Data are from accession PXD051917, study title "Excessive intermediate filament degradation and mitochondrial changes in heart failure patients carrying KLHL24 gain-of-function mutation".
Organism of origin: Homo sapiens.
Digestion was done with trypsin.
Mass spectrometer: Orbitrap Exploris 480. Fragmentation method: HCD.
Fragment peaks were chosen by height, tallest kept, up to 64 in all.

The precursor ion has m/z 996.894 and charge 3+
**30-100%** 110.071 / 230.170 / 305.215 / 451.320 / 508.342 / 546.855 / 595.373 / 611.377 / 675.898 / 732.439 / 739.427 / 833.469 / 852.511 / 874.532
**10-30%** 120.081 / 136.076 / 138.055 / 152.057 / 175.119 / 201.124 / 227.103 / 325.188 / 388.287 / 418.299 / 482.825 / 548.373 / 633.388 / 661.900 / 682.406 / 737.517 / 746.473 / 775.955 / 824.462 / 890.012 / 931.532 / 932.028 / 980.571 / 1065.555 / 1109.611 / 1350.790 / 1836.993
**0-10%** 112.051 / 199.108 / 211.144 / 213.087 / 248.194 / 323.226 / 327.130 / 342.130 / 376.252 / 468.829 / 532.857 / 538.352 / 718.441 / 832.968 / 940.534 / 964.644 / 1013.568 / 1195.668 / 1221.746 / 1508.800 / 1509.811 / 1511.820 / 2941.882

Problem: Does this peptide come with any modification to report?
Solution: Reportable modification: yes; a TMTpro tag on the N-terminus, a TMTpro tag on K1 and a TMTpro tag on K19.

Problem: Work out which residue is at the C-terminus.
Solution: The residue is lysine (K).

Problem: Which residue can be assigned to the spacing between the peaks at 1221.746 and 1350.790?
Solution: Taking the difference yields 129.044, in agreement with glutamate (E), residue mass 129.043.

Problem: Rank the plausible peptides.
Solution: [TMTpro]-K[TMTpro]NLQEEISDLTEQLGSSGK[TMTpro]
Est. probability: 0.99

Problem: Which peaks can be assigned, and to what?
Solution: 201.12 [int(IS)] | 305.22 [cleaved tag] | 451.32 [y1] | 482.83 [b3++] | 508.34 [y2] | 546.86 [b4++] | 595.37 [y3] | 611.38 [b5++] | 675.90 [b6++] | 682.41 [y4] | 732.44 [b7++] | 737.52 [b1] | 739.43 [y5] | 775.96 [b8++] | 824.46 [b9-H2O++] | 833.47 [b9++] | 852.51 [y6] | 890.01 [b10++] | 931.53 [b11-H2O++] | 932.03 [b11-NH3++] | 940.53 [b11++] | 964.64 [b3] | 980.57 [y7] | 1109.61 [y8] | 1221.75 [b5] | 1350.79 [b6]

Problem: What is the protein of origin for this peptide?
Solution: Myosin-7 (MYH7, P12883), residues 1503 to 1521.